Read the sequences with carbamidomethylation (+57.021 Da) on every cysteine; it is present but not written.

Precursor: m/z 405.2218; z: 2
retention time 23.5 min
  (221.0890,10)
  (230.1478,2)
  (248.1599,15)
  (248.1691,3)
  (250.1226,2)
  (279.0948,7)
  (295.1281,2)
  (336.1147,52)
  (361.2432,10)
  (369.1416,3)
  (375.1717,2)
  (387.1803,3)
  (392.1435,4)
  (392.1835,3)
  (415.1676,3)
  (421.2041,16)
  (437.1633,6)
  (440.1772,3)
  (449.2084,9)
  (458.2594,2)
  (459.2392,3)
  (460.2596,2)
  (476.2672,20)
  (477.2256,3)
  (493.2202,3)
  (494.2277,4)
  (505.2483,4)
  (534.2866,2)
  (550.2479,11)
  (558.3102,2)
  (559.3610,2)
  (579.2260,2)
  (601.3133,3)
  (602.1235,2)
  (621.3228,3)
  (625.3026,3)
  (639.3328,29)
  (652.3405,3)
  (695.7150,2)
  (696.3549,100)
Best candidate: LGYDITK (prob. 0.99)
Modified residues: none
Calculated mass: 808.4331 Da
Error: -5.0 ppm
Share of listed intensity explained: 53%
Bonds covered: 5 of 6
From protein: TonB accessory protein exbD (exbD, A0A0H3C9Q8)
Position in protein: 89-95
Species: Caulobacter vibrioides
Precursor neutral mass: 808.429 Da
Specificity: one end was not made by the enzyme
Fragment assignments: [(248.1599, "y2"), (361.2432, "y3"), (476.2672, "y4"), (639.3328, "y5"), (696.3549, "y6"), (230.1478, "y2-H2O"), (458.2594, "y4-H2O"), (459.2392, "y4-NH3"), (621.3228, "y5-H2O"), (279.0948, "int. YD"), (392.1835, "int. YDI")]

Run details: The sample was prepared from Caulobacter vibrioides NA1000. Sample details: strain: NA1000; medium: PYE. Peptides were produced with trypsin as the protease. The data come from timsTOF Pro.